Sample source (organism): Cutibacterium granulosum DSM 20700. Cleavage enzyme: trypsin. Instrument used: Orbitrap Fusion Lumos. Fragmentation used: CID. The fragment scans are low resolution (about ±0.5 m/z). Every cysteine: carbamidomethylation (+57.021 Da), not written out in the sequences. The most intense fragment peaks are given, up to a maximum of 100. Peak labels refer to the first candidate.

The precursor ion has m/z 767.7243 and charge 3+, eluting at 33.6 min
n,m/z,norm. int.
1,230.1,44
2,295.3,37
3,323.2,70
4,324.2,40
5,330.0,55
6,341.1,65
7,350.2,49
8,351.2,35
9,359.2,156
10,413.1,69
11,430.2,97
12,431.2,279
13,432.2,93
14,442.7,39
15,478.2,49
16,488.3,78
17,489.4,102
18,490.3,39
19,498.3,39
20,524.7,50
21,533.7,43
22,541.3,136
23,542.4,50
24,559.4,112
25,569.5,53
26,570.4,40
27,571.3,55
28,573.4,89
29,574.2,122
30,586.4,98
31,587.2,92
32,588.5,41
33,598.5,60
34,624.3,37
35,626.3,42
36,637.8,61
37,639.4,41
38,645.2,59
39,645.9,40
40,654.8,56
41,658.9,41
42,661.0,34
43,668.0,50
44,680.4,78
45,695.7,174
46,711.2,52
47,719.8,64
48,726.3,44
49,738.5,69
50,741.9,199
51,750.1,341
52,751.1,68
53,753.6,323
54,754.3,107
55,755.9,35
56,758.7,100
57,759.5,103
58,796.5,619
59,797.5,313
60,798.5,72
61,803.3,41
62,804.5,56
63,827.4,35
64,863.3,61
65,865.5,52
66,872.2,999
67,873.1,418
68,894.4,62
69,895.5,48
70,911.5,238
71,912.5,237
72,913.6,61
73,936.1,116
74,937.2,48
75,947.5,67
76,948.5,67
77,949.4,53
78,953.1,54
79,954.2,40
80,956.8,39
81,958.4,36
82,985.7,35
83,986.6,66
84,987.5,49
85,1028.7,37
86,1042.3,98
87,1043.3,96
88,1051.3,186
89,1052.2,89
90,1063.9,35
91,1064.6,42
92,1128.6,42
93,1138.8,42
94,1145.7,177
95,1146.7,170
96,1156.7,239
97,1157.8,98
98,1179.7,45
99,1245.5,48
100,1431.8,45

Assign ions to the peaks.
- 872.2: y15^2
- 750.1: y13^2
- 797.5: y6
- 431.2: b4
- 1156.7: b11
- 911.5: y7
- 1051.3: y18^2
- 1145.7: y9
- 541.3: b5-H2O
- 936.1: y16^2
- 559.4: b5
- 1157.8: b11 13C
- 1042.3: y18-H2O^2
- 432.2: b4 13C
- 573.4: y9^2
- 798.5: y6 13C
- 639.4: b6-NH3
- 498.3: y3
- 1028.7: b9

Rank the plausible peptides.
TVETKPFPQGAPHNGLEWHR (prob. 0.99)

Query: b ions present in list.
b4, b5, b9 and b11.

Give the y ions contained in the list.
y3, y6, y7, y9, y13, y15, y16 and y18.